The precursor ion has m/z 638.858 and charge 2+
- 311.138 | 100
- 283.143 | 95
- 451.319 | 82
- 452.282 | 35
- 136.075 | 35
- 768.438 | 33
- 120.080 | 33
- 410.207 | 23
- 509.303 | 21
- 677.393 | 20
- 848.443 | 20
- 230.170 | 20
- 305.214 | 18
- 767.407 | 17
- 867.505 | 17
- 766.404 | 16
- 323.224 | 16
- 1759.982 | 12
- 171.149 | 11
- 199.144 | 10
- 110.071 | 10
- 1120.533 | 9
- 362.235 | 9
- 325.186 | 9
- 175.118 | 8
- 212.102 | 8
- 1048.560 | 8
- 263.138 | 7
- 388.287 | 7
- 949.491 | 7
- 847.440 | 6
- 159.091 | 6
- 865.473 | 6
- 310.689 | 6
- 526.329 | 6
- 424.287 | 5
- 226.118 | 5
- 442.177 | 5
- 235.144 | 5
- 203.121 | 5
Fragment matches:
451.319 y1
768.438 y3
867.505 y4
311.138 b2
410.207 b3
283.143 a2
171.149 VV-CO internal
199.144 VV internal
235.144 YV-CO internal
263.138 YV internal
120.080 imm F
136.075 imm Y
159.091 imm W
305.214 cleaved tag
Match: FYVVMWK(+304.21)
Match confidence: good
Modifications: a TMTpro tag on K7
Elemental formula: C58[13C]7H94N10[15N]2O12S
Explained intensity: 62%
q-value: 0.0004

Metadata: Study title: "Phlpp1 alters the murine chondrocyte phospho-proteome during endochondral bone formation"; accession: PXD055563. The sample was taken from Mus musculus. The sample: material: chondrocytes; extract: total protein (unenriched); fraction: 10. Peptides were generated by digestion with trypsin. Data acquired on Orbitrap Fusion Lumos.